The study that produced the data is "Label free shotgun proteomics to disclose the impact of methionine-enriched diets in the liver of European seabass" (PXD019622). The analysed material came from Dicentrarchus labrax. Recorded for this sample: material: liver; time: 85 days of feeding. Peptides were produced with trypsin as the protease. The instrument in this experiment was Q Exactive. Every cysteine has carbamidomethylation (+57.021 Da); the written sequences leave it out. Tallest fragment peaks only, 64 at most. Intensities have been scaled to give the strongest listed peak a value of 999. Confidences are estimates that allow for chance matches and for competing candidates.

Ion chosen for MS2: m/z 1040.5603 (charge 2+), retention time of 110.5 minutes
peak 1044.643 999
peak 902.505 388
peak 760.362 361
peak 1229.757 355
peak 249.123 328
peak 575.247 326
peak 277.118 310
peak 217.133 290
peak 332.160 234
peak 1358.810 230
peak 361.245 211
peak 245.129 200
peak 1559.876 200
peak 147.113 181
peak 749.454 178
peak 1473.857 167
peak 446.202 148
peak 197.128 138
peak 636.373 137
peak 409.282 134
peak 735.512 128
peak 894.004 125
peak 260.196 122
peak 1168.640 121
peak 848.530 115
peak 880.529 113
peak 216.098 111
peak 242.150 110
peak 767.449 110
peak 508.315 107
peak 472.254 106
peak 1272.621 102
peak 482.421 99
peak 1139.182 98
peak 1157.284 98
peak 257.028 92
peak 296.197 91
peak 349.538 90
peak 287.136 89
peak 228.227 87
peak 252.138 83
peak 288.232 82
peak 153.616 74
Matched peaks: 147.11 y1+, 260.20 y2+, 361.25 y3+, 508.32 y4+, 636.37 y5+, 749.45 y6+, 848.53 y7+, 1044.64 y9+, 1229.76 y11+, 1358.81 y12+, 1559.88 y14+, 902.51 y16++, 277.12 b2+, 894.00 y16-NH3++, 249.12 a2+, 197.13 int(PV), 217.13 int(PF-CO), 242.15 int(IQ), 245.13 int(PF), 296.20 int(PVV), 332.16 int(PFS), 409.28 int(PVVI), 446.20 int(PFSN), 575.25 int(PFSNE)
Matches:
1) FEPFSNEGKPVVIQFTIK | 99%
PTMs: none
Elemental formula: C99H150N22O27
Share of listed intensity explained: 72%
Cleavages seen: 12 of 17
Order not fixed by the main ion series: F1-E2, P3-F4, S5-N6, G8-K9, P10-V11